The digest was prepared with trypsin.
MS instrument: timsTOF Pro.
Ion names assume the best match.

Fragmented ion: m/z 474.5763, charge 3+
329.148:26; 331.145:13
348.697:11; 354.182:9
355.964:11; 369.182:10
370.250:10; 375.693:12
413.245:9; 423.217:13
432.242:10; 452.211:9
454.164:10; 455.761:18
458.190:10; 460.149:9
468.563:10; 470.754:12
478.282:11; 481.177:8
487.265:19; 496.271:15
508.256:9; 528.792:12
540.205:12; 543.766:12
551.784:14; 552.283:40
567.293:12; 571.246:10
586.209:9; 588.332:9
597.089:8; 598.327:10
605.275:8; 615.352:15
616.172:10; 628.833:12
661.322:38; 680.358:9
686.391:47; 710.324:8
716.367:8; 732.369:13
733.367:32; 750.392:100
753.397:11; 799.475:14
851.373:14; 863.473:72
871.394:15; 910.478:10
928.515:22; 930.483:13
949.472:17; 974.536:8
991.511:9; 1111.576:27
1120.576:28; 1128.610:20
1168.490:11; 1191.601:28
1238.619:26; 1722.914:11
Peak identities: 750.392 y6, 863.473 y7 +I, 432.242 y7++, 496.271 y8++ +Q, 1120.576 y9 +E, 1191.601 y10 +A, 615.352 y5-CH4SO, 686.391 y6-CH4SO, 733.367 y6-NH3, 799.475 y7-CH4SO, 487.265 y8-H2O++, 551.784 y9-H2O++, 552.283 y9-NH3++, 468.563 precursor-H2O+++, 458.190 int EAEQ
Top hit: TEAEQIAM[Oxidation]QTRK
Certainty: 90%
Alternatives: n/a
Calculated monoisotopic mass: 1420.6980 Da
Error: +6.4 ppm
Intensity explained: 42%
Bond coverage: 5 of 11
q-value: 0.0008
Stretches of unproven order: T1-E2, A7-K12